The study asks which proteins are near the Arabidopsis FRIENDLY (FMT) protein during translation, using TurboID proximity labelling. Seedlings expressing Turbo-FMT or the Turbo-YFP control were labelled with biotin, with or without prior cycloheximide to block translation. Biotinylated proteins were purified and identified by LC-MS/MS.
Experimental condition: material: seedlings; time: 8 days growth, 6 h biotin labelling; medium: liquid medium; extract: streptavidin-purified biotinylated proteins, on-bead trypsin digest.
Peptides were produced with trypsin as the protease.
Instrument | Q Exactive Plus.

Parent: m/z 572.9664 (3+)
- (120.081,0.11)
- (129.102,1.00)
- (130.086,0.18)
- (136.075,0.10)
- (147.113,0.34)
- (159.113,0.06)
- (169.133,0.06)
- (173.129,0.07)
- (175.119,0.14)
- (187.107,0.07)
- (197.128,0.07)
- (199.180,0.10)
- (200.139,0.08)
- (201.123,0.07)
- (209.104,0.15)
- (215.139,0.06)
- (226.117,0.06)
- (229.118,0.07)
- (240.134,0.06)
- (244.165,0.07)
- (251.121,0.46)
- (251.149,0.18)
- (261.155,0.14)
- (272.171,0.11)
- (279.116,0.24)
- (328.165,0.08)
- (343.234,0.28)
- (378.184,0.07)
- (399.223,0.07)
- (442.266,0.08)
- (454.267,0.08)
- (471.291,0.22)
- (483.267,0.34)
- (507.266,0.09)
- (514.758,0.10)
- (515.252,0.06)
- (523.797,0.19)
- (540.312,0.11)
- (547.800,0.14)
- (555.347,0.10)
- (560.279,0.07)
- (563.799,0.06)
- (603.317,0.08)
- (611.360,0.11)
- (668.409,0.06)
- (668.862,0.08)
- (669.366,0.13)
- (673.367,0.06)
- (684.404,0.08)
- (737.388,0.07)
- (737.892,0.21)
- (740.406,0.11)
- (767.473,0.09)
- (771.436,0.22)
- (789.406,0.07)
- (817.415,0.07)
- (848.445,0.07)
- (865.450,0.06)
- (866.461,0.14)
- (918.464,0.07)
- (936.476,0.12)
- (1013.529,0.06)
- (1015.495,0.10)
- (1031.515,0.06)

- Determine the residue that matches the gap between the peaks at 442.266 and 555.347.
  Gap: 113.081 | Match: leucine or isoleucine (L/I) | Residue mass: 113.084

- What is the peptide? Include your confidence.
  AKEILM(ox)DESNVQPVK
Confidence: 0.99

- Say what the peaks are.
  {"129.10": "y1-H2O", "130.09": "y1-NH3", "147.11": "y1", "200.14": "b2", "343.23": "y3", "442.27": "b4", "454.27": "y4-NH3", "471.29": "y4", "555.35": "b5", "684.40": "y6", "771.44": "y7", "817.42": "b7"}

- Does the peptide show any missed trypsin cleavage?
  The missed-cleavage count is 1, with no cut after K2.